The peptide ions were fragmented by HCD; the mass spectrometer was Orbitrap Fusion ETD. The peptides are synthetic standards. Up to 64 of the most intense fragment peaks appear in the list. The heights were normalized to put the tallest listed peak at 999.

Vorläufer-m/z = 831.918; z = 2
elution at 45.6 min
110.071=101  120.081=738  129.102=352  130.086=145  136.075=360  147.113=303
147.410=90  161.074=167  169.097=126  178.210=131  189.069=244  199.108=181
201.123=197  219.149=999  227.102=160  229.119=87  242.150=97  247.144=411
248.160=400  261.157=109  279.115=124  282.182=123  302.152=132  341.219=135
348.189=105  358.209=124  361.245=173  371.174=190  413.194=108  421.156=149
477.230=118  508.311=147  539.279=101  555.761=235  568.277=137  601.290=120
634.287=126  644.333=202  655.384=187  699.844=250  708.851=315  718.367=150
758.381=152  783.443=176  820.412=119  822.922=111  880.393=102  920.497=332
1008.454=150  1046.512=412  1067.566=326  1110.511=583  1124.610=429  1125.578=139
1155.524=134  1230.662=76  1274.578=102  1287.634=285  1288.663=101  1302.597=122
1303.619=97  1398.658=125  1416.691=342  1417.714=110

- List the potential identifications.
  FVEGYFHQFFLTK
Assignment confidence: 99%

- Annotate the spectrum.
  110.071: imm. H, 120.081: imm. F, 129.102: y1-H2O, 130.086: y1-NH3, 136.075: imm. Y, 147.113: y1, 201.123: internal VE-CO, 219.149: a2, 229.119: internal VE, 247.144: b2, 248.160: y2, 261.157: internal FL, 348.189: a3, 361.245: y3, 413.194: internal FHQ, 508.311: y4, 644.333: y10++, 655.384: y5, 708.851: y11++, 758.381: y12++, 783.443: y6, 822.922: p-H2O++, 880.393: b7, 920.497: y7, 1008.454: b8, 1067.566: y8, 1155.524: b9, 1287.634: y10, 1302.597: b10, 1303.619: b10 13C, 1398.658: b11-NH3, 1416.691: y11, 1417.714: y11 13C

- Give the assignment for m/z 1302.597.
  m/z 1302.597 represents b10, namely the first 10 residues (FVEGYFHQFF), charge 1+.

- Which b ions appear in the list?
  b2, b7, b8, b9 and b10.

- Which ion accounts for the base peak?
  The peak at m/z 219.149 is a2: the first 2 residues (FV), charge 1+, minus CO.

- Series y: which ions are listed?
  y1, y2, y3, y4, y5, y6, y7, y8, y10, y11 and y12.